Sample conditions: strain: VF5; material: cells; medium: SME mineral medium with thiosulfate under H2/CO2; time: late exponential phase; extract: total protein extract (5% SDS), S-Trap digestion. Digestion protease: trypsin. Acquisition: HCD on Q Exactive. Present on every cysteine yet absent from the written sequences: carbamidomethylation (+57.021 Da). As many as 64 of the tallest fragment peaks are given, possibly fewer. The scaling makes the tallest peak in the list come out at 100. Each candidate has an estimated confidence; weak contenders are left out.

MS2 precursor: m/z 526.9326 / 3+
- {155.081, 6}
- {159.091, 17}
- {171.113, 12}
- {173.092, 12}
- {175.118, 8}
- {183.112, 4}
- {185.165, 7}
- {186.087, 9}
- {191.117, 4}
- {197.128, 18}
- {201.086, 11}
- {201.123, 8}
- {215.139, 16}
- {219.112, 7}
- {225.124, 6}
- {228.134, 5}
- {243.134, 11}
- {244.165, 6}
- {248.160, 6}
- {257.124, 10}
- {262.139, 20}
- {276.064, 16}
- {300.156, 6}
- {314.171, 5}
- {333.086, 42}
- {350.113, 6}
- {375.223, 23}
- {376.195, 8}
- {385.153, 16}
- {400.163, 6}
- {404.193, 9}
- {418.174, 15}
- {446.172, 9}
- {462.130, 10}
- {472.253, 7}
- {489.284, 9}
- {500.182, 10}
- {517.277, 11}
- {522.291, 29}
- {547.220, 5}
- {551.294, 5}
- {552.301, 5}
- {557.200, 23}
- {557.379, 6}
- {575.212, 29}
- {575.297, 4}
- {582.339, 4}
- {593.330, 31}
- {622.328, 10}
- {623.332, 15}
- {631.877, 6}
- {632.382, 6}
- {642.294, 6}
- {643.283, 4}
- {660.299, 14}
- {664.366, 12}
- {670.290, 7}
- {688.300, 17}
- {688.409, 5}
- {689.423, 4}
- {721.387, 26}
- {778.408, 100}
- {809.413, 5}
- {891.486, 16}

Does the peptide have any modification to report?
No reportable modification.

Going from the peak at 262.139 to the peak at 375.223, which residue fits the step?
Gap 113.084: leucine or isoleucine (L/I), residue mass 113.084.

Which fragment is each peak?
m/z 262.139: y2+
m/z 375.223: y3+
m/z 522.291: y4+
m/z 593.330: y5+
m/z 664.366: y6+
m/z 721.387: y7+
m/z 778.408: y8+
m/z 891.486: y9+
m/z 243.134: b2+
m/z 575.212: b5+
m/z 688.300: b6+
m/z 225.124: b2-H2O+
m/z 385.153: b3-H2O+
m/z 500.182: b4-H2O+
m/z 557.200: b5-H2O+
m/z 670.290: b6-H2O+
m/z 215.139: a2+
m/z 547.220: a5+
m/z 660.299: a6+
m/z 171.113: internal GI
m/z 186.087: internal GGA
m/z 191.117: internal AF-CO
m/z 219.112: internal AF
m/z 228.134: internal LGG
m/z 257.124: internal GGAA
m/z 276.064: internal CD
m/z 333.086: internal CDG
m/z 446.172: internal ICDG

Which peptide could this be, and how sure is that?
EICDGILGGAAFLDK
Conf.: 0.99
Other possibilities: none

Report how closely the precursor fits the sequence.
From the calculated m/z, 526.9326, an error of 0.0 ppm follows.

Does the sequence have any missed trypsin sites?
None.

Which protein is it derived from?
Uncharacterized protein (aq_390, O66711), residues 116 to 130.